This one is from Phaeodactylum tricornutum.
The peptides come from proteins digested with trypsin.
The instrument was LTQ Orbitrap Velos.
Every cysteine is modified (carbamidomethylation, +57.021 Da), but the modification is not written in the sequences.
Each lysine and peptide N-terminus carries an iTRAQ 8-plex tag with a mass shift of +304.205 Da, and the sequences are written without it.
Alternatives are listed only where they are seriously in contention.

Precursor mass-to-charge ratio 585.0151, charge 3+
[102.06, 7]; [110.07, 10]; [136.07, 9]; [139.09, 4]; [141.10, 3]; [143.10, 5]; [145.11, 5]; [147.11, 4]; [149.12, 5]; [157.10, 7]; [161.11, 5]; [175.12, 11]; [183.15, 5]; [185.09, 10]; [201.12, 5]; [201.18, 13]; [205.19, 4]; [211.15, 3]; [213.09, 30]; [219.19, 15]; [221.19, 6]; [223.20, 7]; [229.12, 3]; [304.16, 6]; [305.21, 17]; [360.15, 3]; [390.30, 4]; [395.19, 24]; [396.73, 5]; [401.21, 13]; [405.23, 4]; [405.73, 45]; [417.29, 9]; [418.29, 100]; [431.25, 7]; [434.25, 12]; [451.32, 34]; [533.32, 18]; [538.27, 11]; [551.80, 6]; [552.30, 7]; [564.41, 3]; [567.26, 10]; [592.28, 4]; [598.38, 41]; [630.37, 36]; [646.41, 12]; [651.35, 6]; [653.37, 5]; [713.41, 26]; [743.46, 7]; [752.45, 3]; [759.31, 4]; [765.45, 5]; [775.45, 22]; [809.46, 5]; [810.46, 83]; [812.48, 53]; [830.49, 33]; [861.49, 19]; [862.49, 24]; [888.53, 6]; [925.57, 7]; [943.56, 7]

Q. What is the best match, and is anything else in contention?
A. LPDISIPDFK
Estimated confidence: 0.99

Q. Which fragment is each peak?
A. 451.32 is y1+, 598.38 is y2+, 713.41 is y3+, 810.46 is y4+, 405.73 is y4++, 418.29 is b1+, 630.37 is b3+, 743.46 is b4+, 830.49 is b5+, 943.56 is b6+, 396.73 is y4-H2O++, 812.48 is b5-H2O+, 925.57 is b6-H2O+, 390.30 is a1+, 183.15 is internal IP-CO, 185.09 is internal PD-CO, 201.12 is internal IS, 211.15 is internal IP, 213.09 is internal PD, 229.12 is internal DI, 360.15 is internal PDF, 305.21 is tag ion

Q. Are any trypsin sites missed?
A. None present.